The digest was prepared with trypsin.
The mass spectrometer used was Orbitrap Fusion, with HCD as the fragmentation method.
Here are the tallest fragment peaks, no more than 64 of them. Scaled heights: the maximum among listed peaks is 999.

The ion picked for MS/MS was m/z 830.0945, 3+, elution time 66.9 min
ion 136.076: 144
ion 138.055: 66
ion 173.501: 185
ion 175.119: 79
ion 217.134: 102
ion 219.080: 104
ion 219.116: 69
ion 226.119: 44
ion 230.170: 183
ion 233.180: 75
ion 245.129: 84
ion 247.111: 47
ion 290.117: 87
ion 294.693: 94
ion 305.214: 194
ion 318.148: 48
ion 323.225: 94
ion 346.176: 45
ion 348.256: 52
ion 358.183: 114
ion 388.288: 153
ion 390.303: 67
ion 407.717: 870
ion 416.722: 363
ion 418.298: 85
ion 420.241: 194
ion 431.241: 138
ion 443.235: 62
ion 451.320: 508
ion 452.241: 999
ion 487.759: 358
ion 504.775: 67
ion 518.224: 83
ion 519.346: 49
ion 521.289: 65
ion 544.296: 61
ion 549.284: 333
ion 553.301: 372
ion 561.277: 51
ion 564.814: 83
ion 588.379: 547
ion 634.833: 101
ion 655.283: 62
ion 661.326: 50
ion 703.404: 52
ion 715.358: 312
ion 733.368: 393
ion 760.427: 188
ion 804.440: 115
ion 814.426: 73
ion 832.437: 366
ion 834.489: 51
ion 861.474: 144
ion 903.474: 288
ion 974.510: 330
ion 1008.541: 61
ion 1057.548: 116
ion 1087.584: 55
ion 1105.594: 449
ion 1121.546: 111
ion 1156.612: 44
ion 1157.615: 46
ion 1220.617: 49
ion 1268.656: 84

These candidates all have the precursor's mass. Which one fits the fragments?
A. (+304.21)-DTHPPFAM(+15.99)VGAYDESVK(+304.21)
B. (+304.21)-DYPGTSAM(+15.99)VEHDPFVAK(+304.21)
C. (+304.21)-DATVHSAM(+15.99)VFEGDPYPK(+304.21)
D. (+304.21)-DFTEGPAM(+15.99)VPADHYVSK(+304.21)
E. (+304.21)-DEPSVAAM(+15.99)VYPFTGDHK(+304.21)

Selected: E, (+304.21)-DEPSVAAM(+15.99)VYPFTGDHK(+304.21).

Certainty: 0.99
Fragment ions:
| m/z | ion |
|---|---|
| 451.320 | y1+ |
| 588.379 | y2+ |
| 294.693 | y2++ |
| 703.404 | y3+ |
| 760.427 | y4+ |
| 861.474 | y5+ |
| 431.241 | y5++ |
| 1008.541 | y6+ |
| 504.775 | y6++ |
| 1105.594 | y7+ |
| 553.301 | y7++ |
| 1268.656 | y8+ |
| 634.833 | y8++ |
| 420.241 | b1+ |
| 549.284 | b2+ |
| 733.368 | b4+ |
| 832.437 | b5+ |
| 903.474 | b6+ |
| 974.510 | b7+ |
| 1121.546 | b8+ |
| 1220.617 | b9+ |
| 1087.584 | y7-H2O+ |
| 544.296 | y7-H2O++ |
| 715.358 | b4-H2O+ |
| 814.426 | b5-H2O+ |
| 1057.548 | b8-CH4SO+ |
| 1156.612 | b9-CH4SO+ |
| 521.289 | a2+ |
| 804.440 | a5+ |
| 217.134 | int. PF-CO |
| 219.080 | int. AM(+15.99) |
| 219.116 | int. M(+15.99)V-CO |
| 245.129 | int. PF |
| 247.111 | int. M(+15.99)V |
| 290.117 | int. AAM(+15.99) |
| 318.148 | int. AM(+15.99)V |
| 346.176 | int. PFT |
| 518.224 | int. PFTGD |
| 655.283 | int. PFTGDH |
| 136.076 | immonium Y |
| 305.214 | cleaved tag |
| 1157.615 | b9-CH4SO+ isotope |